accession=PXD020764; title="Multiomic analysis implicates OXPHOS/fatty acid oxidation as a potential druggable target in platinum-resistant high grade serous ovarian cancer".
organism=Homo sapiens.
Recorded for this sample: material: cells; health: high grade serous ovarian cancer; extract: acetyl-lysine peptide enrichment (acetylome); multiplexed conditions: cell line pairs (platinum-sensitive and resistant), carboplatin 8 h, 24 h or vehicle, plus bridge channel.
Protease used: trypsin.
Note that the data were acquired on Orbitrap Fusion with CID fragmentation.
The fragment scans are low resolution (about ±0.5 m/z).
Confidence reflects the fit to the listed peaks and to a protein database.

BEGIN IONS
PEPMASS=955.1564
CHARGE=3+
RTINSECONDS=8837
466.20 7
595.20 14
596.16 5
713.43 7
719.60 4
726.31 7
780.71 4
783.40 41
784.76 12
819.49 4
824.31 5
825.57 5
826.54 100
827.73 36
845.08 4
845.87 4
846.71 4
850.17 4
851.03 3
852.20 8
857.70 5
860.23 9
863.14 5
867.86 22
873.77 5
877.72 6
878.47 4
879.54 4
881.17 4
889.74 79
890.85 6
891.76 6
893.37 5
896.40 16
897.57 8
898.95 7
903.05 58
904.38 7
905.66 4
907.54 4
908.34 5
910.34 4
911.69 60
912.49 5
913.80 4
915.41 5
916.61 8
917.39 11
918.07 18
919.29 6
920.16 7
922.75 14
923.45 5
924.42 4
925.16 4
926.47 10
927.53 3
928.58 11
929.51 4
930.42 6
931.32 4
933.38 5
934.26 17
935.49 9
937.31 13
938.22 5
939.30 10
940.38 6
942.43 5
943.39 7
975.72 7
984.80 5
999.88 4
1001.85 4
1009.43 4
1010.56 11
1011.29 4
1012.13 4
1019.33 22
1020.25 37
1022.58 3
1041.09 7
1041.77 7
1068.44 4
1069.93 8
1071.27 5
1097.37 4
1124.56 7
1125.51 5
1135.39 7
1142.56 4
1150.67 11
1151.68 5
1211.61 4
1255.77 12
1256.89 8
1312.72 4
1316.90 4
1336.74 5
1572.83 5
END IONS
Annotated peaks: {"y(4)": 466.20, "y(5)": 595.20, "y(6)": 726.31, "y(7)": 783.40, "y(8)": 896.40, "y(9)": 1009.43, "y(11)": 1211.61, "y(16)^2": 942.43, "y(18)^2": 1019.33, "b(5)": 713.43, "b(6)": 826.54, "b(7)": 923.45, "b(9)": 1150.67, "b(10)": 1336.74, "b(17)^2": 1041.09, "b(18)^2": 1069.93, "y(18)-H2O^2": 1010.56, "y(5) iso1": 596.16, "b(6) iso1": 827.73, "y(8) iso1": 897.57, "b(9) iso1": 1151.68}
Candidate: [TMT6plex]-LSPDAIPGK[Acetyl]WTSQDSLLGMEFSGR
Confidence in the match: firm, 99%
Modified residues: a TMT 6/10/11-plex tag on the N-terminus and acetylation on K9; Formula: C124[13C]4H200N31[15N]O40S; Monoisotopic mass: 2862.4425 Da; Mass error: +1.7 ppm; Matched intensity: 31%; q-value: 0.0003; Source protein: Fatty acid synthase (FASN, P49327); Location: 1583-1606